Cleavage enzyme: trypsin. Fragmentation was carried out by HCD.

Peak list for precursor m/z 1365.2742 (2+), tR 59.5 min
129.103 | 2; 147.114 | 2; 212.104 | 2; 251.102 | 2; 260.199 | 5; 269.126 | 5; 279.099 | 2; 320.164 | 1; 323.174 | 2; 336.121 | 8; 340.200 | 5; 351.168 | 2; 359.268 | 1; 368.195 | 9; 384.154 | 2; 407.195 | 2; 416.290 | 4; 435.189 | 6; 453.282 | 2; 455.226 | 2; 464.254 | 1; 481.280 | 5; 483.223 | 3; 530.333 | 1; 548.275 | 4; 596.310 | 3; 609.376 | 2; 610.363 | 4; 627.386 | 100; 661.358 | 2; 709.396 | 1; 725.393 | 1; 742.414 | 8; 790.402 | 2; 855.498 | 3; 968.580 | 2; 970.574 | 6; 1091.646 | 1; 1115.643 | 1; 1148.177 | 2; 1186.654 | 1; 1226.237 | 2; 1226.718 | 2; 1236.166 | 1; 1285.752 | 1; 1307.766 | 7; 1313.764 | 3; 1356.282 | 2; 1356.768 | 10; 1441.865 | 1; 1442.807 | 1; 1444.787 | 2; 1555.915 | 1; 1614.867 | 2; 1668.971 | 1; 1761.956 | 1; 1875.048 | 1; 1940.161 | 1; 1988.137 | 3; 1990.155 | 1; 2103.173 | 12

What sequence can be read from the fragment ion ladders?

The precursor at m/z 1365.2742 with charge 2+ has a neutral mass of 2728.534 Da.

y series, C-terminal end first, starting from the mass of water plus a proton (19.018):
y1 147.114: +128.096 = K
y2 260.199: +113.085 = L/I
y3 359.268: +99.069 = V
y4 416.290: +57.022 = G
y5 530.333: +114.043 = N
y6 627.386: +97.053 = P
y7 742.414: +115.028 = D
y8 855.498: +113.084 = L/I
y9 968.580: +113.082 = L/I
y10 1115.643: +147.063 = F
y12 1285.752: +170.109 = perhaps A + V, or G + L/I (order unknown)
y13 1441.865: +156.113 = R
y ion 1940.161: +498.296 = an unassigned stretch
How far from the last y ion to MH+? 789.38 = an unassigned stretch

b series, N-terminal end first, starting from the mass of a proton (1.007):
b2 279.099: +278.092 = perhaps D + Y, or F + M, or M + M(+15.99) (order unknown)
b3 336.121: +57.022 = G
b4 435.189: +99.068 = V
b5 548.275: +113.086 = L/I
b6 661.358: +113.083 = L/I
b7 790.402: +129.044 = E
b ion 1444.787: +654.385 = an unassigned stretch
b ion 1761.956: +317.169 = an unassigned stretch
b ion 1875.048: +113.092 = L/I
b ion 1988.137: +113.089 = L/I
b ion 2103.173: +115.036 = D

From these steps alone: <gap 278.092>GVLLE<gap 498.296>R<gap 170.109>FLLDPNGVLK. Any L could be I.

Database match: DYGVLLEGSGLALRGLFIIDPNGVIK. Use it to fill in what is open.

278.092 = DY (calculated 278.090)
498.296 = GSGLAL (calculated 498.280)
170.109 = GL (calculated 170.106)
The peptide's calculated mass is 2728.516 Da.

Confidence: 99%
Fragment matches: {"y1-H2O": 129.103, "y1": 147.114, "int PN": 212.104, "a2": 251.102, "y2": 260.199, "int PNG": 269.126, "b2": 279.099, "int YGV": 320.164, "b3": 336.121, "y3": 359.268, "int PNGV": 368.195, "int DPNG": 384.154, "a4": 407.195, "y4": 416.290, "b4": 435.189, "int PNGVI": 481.280, "y5": 530.333, "b5": 548.275, "y6-NH3": 610.363, "y6": 627.386, "b6": 661.358, "y7-NH3": 725.393, "y7": 742.414, "b7": 790.402, "y8": 855.498, "y9": 968.580, "y19^2+": 970.574, "y21^2+": 1091.646, "y10": 1115.643, "y22^2+": 1148.177, "y24^2+": 1226.237, "y12": 1285.752, "y25^2+": 1307.766, "p-H2O^2+": 1356.282, "p-NH3^2+": 1356.768, "y13": 1441.865, "b14": 1444.787, "b17": 1761.956, "b18": 1875.048, "y19": 1940.161, "b19": 1988.137, "b20": 2103.173}